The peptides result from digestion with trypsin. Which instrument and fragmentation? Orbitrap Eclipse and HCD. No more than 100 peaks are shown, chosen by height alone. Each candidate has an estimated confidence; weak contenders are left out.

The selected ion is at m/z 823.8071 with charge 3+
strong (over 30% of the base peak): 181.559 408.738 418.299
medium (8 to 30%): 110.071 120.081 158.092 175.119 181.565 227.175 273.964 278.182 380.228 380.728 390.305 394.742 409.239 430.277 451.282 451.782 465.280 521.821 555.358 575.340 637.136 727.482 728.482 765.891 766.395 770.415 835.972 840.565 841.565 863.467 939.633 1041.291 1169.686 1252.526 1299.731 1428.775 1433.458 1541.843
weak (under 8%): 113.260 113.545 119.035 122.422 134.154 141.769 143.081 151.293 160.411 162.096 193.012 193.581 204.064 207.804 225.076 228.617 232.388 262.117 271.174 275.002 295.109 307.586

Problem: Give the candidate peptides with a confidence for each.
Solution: [TMTpro]-IHFGGLIEEDDVILLAAALR
Est. probability: 99%

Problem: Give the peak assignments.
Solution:
  408.738 b(5)(2+)
  418.299 b(1)
  409.239 b(5)(2+) isotope
  380.228 b(4)(2+)
  555.358 b(2)
  465.280 b(6)(2+)
  278.182 b(2)(2+)
  840.565 y(8)
  727.482 y(7)
  841.565 y(8) isotope
  939.633 y(9)
  120.081 Imm-F
  521.821 b(7)(2+)
  175.119 y(1)
  110.071 Imm-H
  728.482 y(7) isotope
  1169.686 y(11)
  430.277 y(4)
  227.175 internal LI
  765.891 b(11)(2+)
  766.395 b(11)(2+) isotope
  380.728 b(4)(2+) isotope
  390.305 a(1)
  158.092 y(1)-NH3
  262.117 internal FGG
  271.174 y(2)-NH3
  134.154 tag reporter
  143.081 internal AA

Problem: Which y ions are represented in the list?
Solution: y1, y4, y7, y8, y9 and y11.

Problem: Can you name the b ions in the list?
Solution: b1, b2, b4, b5, b6, b7 and b11.